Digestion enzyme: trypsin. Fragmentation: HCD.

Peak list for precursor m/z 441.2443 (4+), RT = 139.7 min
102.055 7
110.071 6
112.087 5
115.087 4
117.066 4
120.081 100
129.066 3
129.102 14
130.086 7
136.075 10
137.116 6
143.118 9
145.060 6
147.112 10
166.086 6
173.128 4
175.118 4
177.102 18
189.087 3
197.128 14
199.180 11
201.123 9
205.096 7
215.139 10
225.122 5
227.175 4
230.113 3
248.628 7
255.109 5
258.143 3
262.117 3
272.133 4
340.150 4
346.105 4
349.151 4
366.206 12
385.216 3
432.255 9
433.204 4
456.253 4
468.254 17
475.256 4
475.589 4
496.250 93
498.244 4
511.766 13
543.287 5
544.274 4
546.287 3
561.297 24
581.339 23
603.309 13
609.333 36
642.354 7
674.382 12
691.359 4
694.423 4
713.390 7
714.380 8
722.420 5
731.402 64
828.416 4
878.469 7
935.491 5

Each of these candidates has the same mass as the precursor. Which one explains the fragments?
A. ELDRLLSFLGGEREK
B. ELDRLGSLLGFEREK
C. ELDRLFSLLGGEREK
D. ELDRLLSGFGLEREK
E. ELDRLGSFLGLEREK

ELDRLLSGFGLEREK, listed as D. Tally of matched b and y ions: 6 for A, 4 for B, 3 for C, 10 for D and 6 for E.

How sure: firm
Annotation: 147.112 [y1]; 432.255 [y3]; 561.297 [y4]; 674.382 [y5]; 731.402 [y6]; 366.206 [y6++]; 878.469 [y7]; 935.491 [y8]; 468.254 [y8++]; 511.766 [y9++]; 129.102 [y1-H2O]; 130.086 [y1-NH3]; 258.143 [y2-H2O]; 543.287 [y4-H2O]; 544.274 [y4-NH3]; 713.390 [y6-H2O]; 714.380 [y6-NH3]; 225.122 [b2-H2O]; 340.150 [b3-H2O]; 496.250 [b4-H2O]; 248.628 [b4-H2O++]; 609.333 [b5-H2O]; 722.420 [b6-H2O]; 102.055 [a1]; 215.139 [a2]; 117.066 [internal SG-CO]; 145.060 [internal SG]; 173.128 [internal LS-CO]; 177.102 [internal GF-CO]; 199.180 [internal LL-CO]; 201.123 [internal LS]; 205.096 [internal GF]; 227.175 [internal LL]; 262.117 [internal GFG]; 272.133 [internal DR]; 349.151 [internal SGFG]; 385.216 [internal LDR]; 456.253 [internal GLER]; 112.087 [immonium R-NH3]; 120.081 [immonium F]